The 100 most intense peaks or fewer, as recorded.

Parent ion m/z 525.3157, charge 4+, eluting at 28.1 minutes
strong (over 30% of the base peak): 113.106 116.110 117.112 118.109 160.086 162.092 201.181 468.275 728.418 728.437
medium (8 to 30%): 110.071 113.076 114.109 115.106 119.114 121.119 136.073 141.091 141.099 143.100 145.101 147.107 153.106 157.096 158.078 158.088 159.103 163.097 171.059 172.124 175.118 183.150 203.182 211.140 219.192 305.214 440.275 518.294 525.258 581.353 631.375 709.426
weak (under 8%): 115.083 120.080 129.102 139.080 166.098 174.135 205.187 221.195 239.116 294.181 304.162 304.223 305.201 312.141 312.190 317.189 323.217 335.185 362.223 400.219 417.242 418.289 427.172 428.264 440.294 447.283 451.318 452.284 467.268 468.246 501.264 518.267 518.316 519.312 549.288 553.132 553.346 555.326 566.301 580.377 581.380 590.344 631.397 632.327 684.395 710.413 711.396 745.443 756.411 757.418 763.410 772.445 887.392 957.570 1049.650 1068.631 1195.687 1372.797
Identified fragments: 175.118 (y1 +R), 304.162 (y2 +E), 417.242 (y3 +L), 518.294 (y4 +T), 631.375 (y5 +L), 728.437 (y6 +P), 631.397 (y8++ +TK(itraq8)), 468.275 (b1 +(itraq8)-Y), 581.353 (b2 +I), 709.426 (b3 +Q), 400.219 (y3-NH3), 501.264 (y4-NH3), 710.413 (y6-H2O), 711.396 (y6-NH3), 1372.797 (y9-NH3), 440.275 (a1), 294.181 (int(PLT-H2O)), 312.190 (int(PLT)), 136.073 (Imm-Y), 305.214 (whole tag), 113.106 (reporter ion), 114.109 (reporter ion), 115.106 (reporter ion), 116.110 (reporter ion), 117.112 (reporter ion), 118.109 (reporter ion), 119.114 (reporter ion), 121.119 (reporter ion)
Likeliest peptide: (itraq8)-YIQQTK(itraq8)PLTLER
ID confidence: 99%
Error: -3.4 ppm | Explained intensity: 47% | Backbone bonds with an ion: 10 of 11 | Protein's organism: Mus musculus | Neutral mass: 2097.234 Da | Order taken from the database: T5-K6

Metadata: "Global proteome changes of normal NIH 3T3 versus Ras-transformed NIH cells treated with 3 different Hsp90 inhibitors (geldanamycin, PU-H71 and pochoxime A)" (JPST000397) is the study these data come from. The sample originates from Mus musculus. Conditions of this sample: material: cultured fibroblast cells; time: 24 h treatment; medium: DMEM with 10% fetal bovine serum; mixed in run: normal NIH-3T3 and Ras-transformed NIH-3T3 cells treated with vehicle (DMSO), geldanamycin, PU-H71 or pochoxime A. The digest was prepared with trypsin. Acquisition was done on TripleTOF 5600.